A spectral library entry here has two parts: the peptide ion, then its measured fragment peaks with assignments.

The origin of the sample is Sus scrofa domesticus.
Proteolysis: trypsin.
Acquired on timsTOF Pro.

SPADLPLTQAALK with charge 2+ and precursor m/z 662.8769
841.512: 100.00 y8
484.239: 21.74 b5
456.244: 16.27 a5
371.156: 14.06 b4
631.378: 12.98 y6
619.857: 11.57 y12(2+) isotope
1140.666: 10.08 y11
619.361: 8.76 y12(2+)
810.438: 7.39
1071.621: 7.39
1080.582: 7.19
173.185: 7.11
954.599: 6.63 y9
886.560: 6.47
582.322: 6.15 internal PLTQAA
369.210: 5.55
530.331: 5.51 y5
256.129: 5.22 b3
524.818: 5.10
694.375: 4.78 b7
397.204: 4.74
744.449: 4.62
696.405: 4.54
600.293: 4.38
1069.625: 4.34 y10
610.359: 4.30 y12-H2O(2+)
403.017: 4.18
421.760: 4.14
554.328: 4.06
664.709: 4.06
770.420: 4.06
570.836: 3.90 y11(2+)
870.949: 3.90
439.257: 3.82 internal DLPL
287.181: 3.78
642.301: 3.74
477.800: 3.66 y9(2+)
645.824: 3.49
511.290: 3.45 internal PLTQA
592.268: 3.25
Reliability: 0.99

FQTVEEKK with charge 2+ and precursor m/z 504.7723
733.408: 100.00 y6
861.466: 20.37 y7
632.361: 19.91 y5
533.296: 16.09 y4
422.726: 13.94 y7-NH3(2+)
495.766: 11.43 p-H2O(2+)
845.442: 10.67
276.135: 9.94 b2
669.304: 8.92
422.231: 7.08 y7-H2O(2+)
275.208: 6.40 y2
431.239: 6.16 y7(2+)
782.392: 5.44
459.208: 5.42 internal TVEE
801.353: 4.98
689.387: 4.17
377.180: 4.15 b3
330.163: 4.02
587.305: 3.93
598.274: 3.78
697.358: 3.72
700.299: 3.50
465.147: 3.17
146.091: 3.08
873.398: 3.08
428.755: 2.91
880.443: 2.89
242.079: 2.73
386.242: 2.71 y3-H2O
491.241: 2.69
618.234: 2.49
752.455: 2.47
427.803: 2.36
541.248: 2.34
688.335: 2.34
635.122: 2.21
482.762: 2.19
872.389: 2.14
212.311: 2.12
398.233: 2.12
Reliability: 0.99